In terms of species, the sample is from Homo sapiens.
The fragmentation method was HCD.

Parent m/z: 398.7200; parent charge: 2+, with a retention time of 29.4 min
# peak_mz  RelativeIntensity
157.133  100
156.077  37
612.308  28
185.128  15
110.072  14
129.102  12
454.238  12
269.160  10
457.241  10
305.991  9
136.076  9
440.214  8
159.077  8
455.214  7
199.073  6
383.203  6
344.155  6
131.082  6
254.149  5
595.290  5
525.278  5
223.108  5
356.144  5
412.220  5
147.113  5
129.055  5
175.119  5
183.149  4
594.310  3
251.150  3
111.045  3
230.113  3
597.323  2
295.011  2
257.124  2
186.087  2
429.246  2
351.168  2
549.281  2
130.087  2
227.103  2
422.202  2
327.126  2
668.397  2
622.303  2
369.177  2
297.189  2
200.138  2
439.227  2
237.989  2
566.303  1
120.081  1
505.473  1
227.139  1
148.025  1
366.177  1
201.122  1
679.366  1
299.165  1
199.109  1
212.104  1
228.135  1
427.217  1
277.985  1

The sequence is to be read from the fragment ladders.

The neutral mass of the precursor (m/z 398.7200, 2+) is 795.425 Da.

y ladder (C-terminus first), start = water + proton (19.018):
y1 156.077: +137.059 = H
y2 269.160: +113.083 = L/I
y3 383.203: +114.043 = N
y4 454.238: +71.035 = A
y5 525.278: +71.040 = A
y6 612.308: +87.030 = S
End of the y ladder to MH+: 184.12 = a gap, perhaps A + L/I

These singly charged ions give only part of the sequence: {184.12}SAANLH. Mass does not tell L from I, so L stands for either.

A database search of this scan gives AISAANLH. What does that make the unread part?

184.12 Da is AI, whose residues add up to 184.121.
Its calculated mass is 795.424 Da, and the precursor gives 795.425.

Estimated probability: 0.99
What each peak is: 157.13 is a2, 156.08 is y1, 612.31 is y6, 185.13 is b2, 110.07 is immonium H, 454.24 is y4, 269.16 is y2, 159.08 is int. SA, 383.20 is y3, 344.16 is int. SAAN, 131.08 is int. SA-CO, 254.15 is b3-H2O, 525.28 is y5, 251.15 is y2-H2O, 230.11 is int. SAA, 257.12 is int. AAN, 186.09 is int. AN, 200.14 is int. NL-CO, 366.18 is y3-NH3, 201.12 is int. IS, 212.10 is int. SAA-H2O, 228.14 is int. NL